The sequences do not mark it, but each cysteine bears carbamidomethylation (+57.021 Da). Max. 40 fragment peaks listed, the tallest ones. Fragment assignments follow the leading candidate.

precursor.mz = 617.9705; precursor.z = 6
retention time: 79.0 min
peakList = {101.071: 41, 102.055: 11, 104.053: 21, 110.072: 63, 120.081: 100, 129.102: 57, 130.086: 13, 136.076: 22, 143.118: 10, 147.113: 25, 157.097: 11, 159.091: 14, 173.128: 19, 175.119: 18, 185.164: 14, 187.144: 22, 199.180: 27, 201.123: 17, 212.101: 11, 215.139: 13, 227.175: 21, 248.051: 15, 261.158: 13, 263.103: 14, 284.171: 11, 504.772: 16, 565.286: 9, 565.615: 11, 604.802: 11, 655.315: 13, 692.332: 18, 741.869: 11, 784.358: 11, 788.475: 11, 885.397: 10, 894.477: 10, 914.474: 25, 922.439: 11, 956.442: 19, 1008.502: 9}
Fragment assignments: 101.071 Imm-Q | 102.055 Imm-E | 104.053 Imm-M | 110.072 Imm-H | 120.081 Imm-F | 129.102 y1-H2O | 130.086 y1-NH3 | 147.113 y1 | 284.171 y2 | 655.315 y5 | 692.332 b11^2 | 741.869 b12^2 | 784.358 y6 | 885.397 y7 | 922.439 y16-NH3^2 | 956.442 y8
Ranking:
- KIDAFQHMQHFVQTMQQQAQHAIATEDQQHK	fairly confident
Modified residues: none; Elemental formula: C159H244N50O49S2; Theoretical neutral mass: 3701.7580 Da; Intensity explained: 54%; Bond coverage: 8 of 30; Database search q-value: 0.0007; Order not fixed by the main ion series: K1-F11, Q13-I23, D27-Q29

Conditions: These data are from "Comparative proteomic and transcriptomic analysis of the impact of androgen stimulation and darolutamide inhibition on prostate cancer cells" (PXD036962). Biological source: Homo sapiens. Experimental condition: strain: VCaP; material: prostate cancer cell line. The proteins underwent trypsin digestion. Precursors were fragmented using HCD; instrument: Q Exactive Plus.